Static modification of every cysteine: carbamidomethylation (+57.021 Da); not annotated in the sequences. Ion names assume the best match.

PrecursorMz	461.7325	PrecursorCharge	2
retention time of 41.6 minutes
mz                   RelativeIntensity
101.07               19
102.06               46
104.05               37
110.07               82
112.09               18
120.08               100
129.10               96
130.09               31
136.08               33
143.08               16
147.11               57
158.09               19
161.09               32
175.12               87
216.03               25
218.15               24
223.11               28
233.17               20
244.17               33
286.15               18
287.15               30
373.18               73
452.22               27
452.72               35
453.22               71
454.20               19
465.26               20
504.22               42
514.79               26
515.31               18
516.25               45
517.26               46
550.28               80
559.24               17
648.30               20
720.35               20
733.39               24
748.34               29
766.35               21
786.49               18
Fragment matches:
175.12,y1
550.28,y4
766.35,y6
373.18,b3
504.22,b4
748.34,b6
158.09,y1-NH3
720.35,a6
452.72,parent-H2O++
453.22,parent-NH3++
104.05,immonium M
112.09,immonium R-NH3
120.08,immonium F
Candidate peptides: {"RTDMPFR": "95%"}
Mods: none
Molecular formula: C39H63N13O11S
Mass error: +1.5 ppm
Explained intensity: 42%
Cleavages seen: 4 of 6
From protein: Alpha-N-acetylgalactosaminidase (Naga, Q9QWR8)
Organism: Mus musculus
Residues whose order the peaks leave open: T2-D3, P5-F6

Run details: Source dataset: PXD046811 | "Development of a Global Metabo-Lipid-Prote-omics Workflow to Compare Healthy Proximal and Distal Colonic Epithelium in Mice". Sample species: Mus musculus. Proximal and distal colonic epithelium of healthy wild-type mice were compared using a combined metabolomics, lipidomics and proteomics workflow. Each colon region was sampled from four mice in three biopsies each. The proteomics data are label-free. Proteins were digested with trypsin. The measurements used Q Exactive HF-X as the mass spectrometer and HCD for fragmentation.